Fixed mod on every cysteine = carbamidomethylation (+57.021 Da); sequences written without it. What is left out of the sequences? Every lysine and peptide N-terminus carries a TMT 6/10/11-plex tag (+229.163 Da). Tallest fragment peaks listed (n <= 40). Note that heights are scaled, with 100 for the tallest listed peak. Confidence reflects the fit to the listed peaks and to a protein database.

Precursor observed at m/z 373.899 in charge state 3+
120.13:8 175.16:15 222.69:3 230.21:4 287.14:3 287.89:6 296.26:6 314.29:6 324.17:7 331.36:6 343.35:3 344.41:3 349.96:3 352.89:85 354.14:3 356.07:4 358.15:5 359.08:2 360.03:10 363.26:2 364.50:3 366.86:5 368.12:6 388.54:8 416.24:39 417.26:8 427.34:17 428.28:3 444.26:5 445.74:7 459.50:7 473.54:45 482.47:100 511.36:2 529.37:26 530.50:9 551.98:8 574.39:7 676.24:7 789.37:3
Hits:
1. GELFLRR (confidence 99%)
Mods: only the fixed ones; Theoretical neutral mass: 1118.6763 Da; Matched intensity: 56%; Bonds covered: 6 of 6; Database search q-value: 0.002; Source protein: Translation initiation factor eIF2B subunit alpha (EIF2B1, Q14232); Species: Homo sapiens; Observed mass: 1118.675 Da; Residues the ladder does not order: none
Peak labels:
- 120.13: immonium F
- 175.16: y1
- 222.69: y3++
- 287.14: b1
- 296.26: y4++
- 314.29: y2-NH3
- 331.36: y2
- 352.89: y5++
- 416.24: b2
- 427.34: y3-NH3
- 428.28: y3-NH3 isotope
- 444.26: y3
- 473.54: b6++
- 511.36: b3-H2O
- 529.37: b3
- 530.50: b3 isotope
- 789.37: b5

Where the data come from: Organism of origin: Homo sapiens. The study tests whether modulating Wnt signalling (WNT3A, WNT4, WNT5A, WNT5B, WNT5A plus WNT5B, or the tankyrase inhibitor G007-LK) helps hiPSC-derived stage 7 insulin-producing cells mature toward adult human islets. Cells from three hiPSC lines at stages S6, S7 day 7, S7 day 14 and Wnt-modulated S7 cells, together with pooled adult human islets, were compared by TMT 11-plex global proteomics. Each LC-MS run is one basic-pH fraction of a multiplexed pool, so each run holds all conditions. Conditions of this sample: run type: fraction series; material: hiPSC-derived pancreatic endocrine cells and adult pancreatic islets (mixed in TMT pool); extract: basic pH reversed-phase peptide fraction. Digested with trypsin. Mass spectrometer: Orbitrap Fusion. Fragmentation method: CID. Expect fragment mass errors of up to 0.5 m/z.